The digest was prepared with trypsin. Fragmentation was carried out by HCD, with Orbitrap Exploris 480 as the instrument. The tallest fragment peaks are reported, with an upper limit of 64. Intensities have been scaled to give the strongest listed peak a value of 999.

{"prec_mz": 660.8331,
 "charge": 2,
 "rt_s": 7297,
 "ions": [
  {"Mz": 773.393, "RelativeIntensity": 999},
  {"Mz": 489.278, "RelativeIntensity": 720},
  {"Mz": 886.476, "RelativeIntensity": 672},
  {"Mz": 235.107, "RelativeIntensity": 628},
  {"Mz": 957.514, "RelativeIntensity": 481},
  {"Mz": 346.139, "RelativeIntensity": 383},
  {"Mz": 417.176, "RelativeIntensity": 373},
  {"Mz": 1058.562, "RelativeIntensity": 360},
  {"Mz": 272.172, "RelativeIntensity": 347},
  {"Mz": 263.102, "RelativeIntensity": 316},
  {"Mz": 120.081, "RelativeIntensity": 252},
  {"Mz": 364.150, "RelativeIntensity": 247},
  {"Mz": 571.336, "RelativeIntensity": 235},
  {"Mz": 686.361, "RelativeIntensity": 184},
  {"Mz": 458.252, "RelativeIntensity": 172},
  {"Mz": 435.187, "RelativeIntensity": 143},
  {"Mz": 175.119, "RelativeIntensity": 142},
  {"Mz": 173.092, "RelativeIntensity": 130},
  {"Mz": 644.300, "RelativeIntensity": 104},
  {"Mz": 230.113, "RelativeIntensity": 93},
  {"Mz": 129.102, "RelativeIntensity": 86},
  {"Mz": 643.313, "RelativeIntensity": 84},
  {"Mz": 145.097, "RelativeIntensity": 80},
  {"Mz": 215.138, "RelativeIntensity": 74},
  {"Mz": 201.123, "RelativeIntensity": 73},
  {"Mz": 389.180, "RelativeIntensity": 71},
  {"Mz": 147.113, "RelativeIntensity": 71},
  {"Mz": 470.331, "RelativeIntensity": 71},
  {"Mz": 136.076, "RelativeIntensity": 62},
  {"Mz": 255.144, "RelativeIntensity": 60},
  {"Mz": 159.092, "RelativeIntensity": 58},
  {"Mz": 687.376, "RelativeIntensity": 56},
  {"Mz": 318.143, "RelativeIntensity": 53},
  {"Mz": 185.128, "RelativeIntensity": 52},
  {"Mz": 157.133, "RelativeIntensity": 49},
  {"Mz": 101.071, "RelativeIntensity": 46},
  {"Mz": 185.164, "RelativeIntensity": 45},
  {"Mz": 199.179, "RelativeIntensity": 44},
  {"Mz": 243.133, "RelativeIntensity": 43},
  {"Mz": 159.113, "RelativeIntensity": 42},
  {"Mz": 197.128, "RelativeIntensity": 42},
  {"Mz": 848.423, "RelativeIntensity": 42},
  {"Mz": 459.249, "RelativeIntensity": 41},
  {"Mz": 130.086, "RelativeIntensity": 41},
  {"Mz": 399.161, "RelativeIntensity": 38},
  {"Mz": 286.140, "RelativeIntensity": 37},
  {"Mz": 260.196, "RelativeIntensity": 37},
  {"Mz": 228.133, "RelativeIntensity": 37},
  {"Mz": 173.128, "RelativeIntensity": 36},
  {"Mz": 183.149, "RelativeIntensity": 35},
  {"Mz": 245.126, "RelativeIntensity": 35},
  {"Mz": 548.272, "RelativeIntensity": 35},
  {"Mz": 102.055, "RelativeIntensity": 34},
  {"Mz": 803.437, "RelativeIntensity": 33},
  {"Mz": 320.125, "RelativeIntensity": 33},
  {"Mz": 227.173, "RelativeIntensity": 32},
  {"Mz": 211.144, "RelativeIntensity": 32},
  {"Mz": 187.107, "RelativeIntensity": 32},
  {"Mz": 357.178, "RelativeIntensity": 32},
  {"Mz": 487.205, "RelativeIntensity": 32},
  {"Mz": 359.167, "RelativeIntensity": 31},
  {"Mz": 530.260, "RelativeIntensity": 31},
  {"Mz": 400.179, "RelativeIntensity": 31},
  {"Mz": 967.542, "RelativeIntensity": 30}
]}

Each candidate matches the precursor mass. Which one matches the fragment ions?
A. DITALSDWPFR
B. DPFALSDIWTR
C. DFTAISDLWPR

Final answer: C, DFTAISDLWPR.

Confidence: almost certain, 99%
Ions assigned: 175.119 = y1 | 272.172 = y2 | 458.252 = y3 | 571.336 = y4 | 686.361 = y5 | 773.393 = y6 | 886.476 = y7 | 957.514 = y8 | 1058.562 = y9 | 263.102 = b2 | 364.150 = b3 | 435.187 = b4 | 548.272 = b5 | 255.144 = y2-NH3 | 346.139 = b3-H2O | 417.176 = b4-H2O | 530.260 = b5-H2O | 235.107 = a2 | 145.097 = int(TA-CO) | 157.133 = int(AI-CO) | 173.092 = int(TA) | 173.128 = int(IS-CO) | 185.128 = int(AI) | 201.123 = int(IS) | 120.081 = immonium F | 159.092 = immonium W